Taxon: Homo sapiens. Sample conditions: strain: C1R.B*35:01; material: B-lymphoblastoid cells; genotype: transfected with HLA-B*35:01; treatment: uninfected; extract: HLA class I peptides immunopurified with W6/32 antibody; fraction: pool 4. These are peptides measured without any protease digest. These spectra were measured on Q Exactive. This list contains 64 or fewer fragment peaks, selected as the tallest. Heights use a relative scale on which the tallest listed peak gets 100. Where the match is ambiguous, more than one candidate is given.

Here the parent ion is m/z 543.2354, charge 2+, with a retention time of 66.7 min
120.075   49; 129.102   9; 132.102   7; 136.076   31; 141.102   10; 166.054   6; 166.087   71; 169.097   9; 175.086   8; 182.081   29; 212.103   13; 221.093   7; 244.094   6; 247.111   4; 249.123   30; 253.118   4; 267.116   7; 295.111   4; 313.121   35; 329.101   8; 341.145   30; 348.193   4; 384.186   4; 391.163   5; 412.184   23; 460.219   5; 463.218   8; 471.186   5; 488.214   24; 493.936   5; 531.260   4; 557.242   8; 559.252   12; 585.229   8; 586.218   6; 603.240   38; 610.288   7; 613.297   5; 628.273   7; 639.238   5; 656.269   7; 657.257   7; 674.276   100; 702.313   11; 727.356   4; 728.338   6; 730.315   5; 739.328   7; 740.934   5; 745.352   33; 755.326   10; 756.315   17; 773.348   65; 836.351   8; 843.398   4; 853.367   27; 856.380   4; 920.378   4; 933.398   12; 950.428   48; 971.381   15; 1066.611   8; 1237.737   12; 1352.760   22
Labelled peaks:
y1: 166.087
y2: 313.121
y3: 412.184
b5: 559.252
b6: 674.276
b7: 773.348
b8: 920.378
y2-H2O: 295.111
y3-CH4SO: 348.193
y4-CH4SO: 463.218
b6-H2O: 656.269
b6-NH3: 657.257
b7-H2O: 755.326
b7-NH3: 756.315
b8-CH4SO: 856.380
a2: 249.123
a7: 745.352
Best candidate: EFQPGDVM(ox)F
Confidence: 45%
Could also be: APNEFDVM(ox)F (confidence 30%)
Neutral mass: 1084.456 Da